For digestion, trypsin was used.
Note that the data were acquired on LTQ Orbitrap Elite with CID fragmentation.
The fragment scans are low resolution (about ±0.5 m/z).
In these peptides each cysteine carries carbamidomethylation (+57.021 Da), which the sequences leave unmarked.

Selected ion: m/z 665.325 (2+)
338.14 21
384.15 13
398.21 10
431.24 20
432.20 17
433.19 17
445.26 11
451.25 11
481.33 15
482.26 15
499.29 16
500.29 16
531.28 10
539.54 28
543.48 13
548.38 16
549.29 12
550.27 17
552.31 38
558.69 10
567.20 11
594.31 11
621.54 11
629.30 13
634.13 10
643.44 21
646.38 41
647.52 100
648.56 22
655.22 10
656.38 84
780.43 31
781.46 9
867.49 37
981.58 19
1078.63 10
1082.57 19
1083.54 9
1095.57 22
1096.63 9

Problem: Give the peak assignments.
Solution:
338.14 → y2
445.26 → b4-H2O
451.25 → y3
548.38 → y9^2+
550.27 → b5
552.31 → y4
646.38 → b6-NH3
656.38 → precursor-H2O^2+
780.43 → y6
781.46 → y6 isotope
867.49 → y7
981.58 → y8
1095.57 → y9
1096.63 → y9 isotope

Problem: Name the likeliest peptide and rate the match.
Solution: SFNNSLDTLYR
How sure: 99%

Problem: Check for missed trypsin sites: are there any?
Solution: Missed sites: 0.

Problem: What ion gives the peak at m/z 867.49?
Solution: mz=867.49; ion=y7; description=the last 7 residues (SLDTLYR), charge 1+